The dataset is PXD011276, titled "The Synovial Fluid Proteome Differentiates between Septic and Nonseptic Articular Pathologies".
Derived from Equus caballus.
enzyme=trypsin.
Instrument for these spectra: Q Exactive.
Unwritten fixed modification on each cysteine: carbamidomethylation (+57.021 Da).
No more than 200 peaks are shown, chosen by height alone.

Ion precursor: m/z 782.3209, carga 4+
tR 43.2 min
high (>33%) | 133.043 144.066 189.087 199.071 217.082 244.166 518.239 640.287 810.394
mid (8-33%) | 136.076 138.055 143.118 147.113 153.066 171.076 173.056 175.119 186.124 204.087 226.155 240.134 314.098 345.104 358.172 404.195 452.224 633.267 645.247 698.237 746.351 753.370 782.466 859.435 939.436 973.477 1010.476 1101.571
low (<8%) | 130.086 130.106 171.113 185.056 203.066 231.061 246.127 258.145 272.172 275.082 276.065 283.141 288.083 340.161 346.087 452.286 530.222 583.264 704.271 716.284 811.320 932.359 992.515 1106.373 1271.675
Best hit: DTDGDGKGDACDDDMDGDGIKNILDNCPK (confidence 0.90)
Modified residues: only the fixed ones | Elemental formula: C121H192N36O55S3 | Precursor error: +1.6 ppm | Explained intensity: 58% | Precursor neutral mass: 3125.254 Da
Annotated peaks: {"130.086": "y1-NH3", "133.043": "imm C(cam)", "143.118": "GI-CO internal", "147.113": "y1", "171.113": "GI internal", "173.056": "DG internal", "186.124": "GK internal", "189.087": "a2", "199.071": "b2-H2O", "203.066": "DD-CO internal", "217.082": "b2", "226.155": "y2-H2O", "231.061": "DD internal", "244.166": "y2", "275.082": "NC internal", "276.065": "CD internal", "288.083": "DGD internal", "314.098": "b3-H2O", "345.104": "DGDG internal", "346.087": "DDD internal", "358.172": "GDGK internal", "404.195": "y3", "518.239": "y4", "633.267": "y5", "746.351": "y6", "859.435": "y7", "932.359": "b10", "973.477": "y8", "1101.571": "y9", "1271.675": "y11"}
Probably co-isolated: EKLVECLEGNCAEGLGMNYR, charge 3, m/z 781.36; its peaks: y1 175.119, b2 258.145, y3 452.224, y4 583.264, y5 640.287, y6 753.370, y7 810.394, y8 939.436, y9 1010.476